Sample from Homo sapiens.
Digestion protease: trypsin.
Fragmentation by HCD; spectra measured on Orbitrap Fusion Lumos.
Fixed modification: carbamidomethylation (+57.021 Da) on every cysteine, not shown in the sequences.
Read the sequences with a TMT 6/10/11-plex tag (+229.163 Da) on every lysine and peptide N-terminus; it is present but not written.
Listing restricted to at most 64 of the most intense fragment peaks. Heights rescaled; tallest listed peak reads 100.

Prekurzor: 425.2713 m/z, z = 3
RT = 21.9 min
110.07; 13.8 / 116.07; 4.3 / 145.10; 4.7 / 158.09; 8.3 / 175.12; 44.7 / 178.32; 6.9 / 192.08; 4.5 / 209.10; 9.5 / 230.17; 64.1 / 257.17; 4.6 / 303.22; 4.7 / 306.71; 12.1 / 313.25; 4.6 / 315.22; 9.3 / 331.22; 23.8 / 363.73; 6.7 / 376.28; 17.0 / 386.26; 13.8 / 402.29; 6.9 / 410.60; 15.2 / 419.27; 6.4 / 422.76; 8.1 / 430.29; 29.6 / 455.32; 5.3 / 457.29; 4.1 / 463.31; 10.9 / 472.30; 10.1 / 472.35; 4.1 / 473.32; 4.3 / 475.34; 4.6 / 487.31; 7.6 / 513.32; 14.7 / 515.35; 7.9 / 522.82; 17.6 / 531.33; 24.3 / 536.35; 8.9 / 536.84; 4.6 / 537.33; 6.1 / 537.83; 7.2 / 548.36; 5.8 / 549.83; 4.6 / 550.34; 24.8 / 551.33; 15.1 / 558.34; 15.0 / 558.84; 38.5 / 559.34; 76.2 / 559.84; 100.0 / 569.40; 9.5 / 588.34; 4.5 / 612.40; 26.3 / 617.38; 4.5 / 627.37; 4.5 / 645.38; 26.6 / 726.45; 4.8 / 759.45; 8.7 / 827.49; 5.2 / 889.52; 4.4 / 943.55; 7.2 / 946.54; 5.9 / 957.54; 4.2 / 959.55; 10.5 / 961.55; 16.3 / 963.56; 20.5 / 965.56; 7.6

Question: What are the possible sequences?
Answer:
#1 TVTNPKR (probable, 95%)

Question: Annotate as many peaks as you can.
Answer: y1-NH3 (158.09), y1 (175.12), cleaved tag (230.17), a1 (303.22), y3-NH3^2 (306.71), y3^2 (315.22), b1 (331.22), y4-NH3^2 (363.73), a2 (402.29), precursor-H2O^3 (419.27), y5^2 (422.76), b2 (430.29), y6^2 (472.30), b3-H2O (513.32), y2-NH3 (515.35), b3 (531.33), b6^2 (550.34), y3-NH3 (612.40), a4 (617.38), b4-H2O (627.37), b4 (645.38), y4-NH3 (726.45), y5-NH3 (827.49)

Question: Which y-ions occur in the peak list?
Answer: y1, y3, y5 and y6.

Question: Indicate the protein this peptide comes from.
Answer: Gamma-enolase (ENO2, P09104), residues 321 to 327 (shared; other genes: 3).

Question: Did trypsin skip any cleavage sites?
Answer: 1, after K6.

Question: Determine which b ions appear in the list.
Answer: b1, b2, b3, b4 and b6.